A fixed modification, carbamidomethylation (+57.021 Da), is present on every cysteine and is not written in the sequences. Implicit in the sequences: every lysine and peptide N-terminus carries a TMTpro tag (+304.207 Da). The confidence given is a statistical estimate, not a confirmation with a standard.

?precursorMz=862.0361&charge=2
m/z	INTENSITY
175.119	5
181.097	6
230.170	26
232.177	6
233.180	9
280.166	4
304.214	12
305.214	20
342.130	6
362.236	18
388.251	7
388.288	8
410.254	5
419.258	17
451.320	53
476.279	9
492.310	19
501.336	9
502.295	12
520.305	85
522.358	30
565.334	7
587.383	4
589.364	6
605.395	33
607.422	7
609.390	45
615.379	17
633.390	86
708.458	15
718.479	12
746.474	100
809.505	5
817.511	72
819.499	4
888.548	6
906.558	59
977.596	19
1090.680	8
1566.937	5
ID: GGTILAPTVSAK, probability 99%
PTMs: only the fixed ones
Error: +2.3 ppm
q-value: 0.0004
Taxon: Mus musculus
Residues the ladder does not order: none
Assignments: y1 +K 451.32 | y2 +A 522.36 | y3 +S 609.39 | y4 +V 708.46 | y5 +T 809.51 | y6 +P 906.56 | y7 +A 977.60 | y8 +L 1090.68 | b1 +G 362.24 | b2 +G 419.26 | b3 +T 520.31 | b4 +I 633.39 | b5 +L 746.47 | b6 +A 817.51 | y6-H2O 888.55 | b3-H2O 502.30 | b4-H2O 615.38 | a3 492.31 | a4 605.40 | a5 718.48 | cleaved tag 305.21

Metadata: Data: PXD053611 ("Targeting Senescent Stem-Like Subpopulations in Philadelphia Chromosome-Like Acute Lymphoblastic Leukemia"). Species sampled: Mus musculus. Experimental condition: run type: fraction series; material: leukemia cells from xenograft; health: CRLF2-rearranged Ph-like B-cell acute lymphoblastic leukemia; treatment: ruxolitinib in vivo; extract: TiO2 phosphopeptide enrichment; mixed channels: ruxolitinib 0, 3, 7, 28, 56 days in two xenograft models; fraction: 16. The digesting enzyme was trypsin. Which instrument and fragmentation? Q Exactive HF and HCD.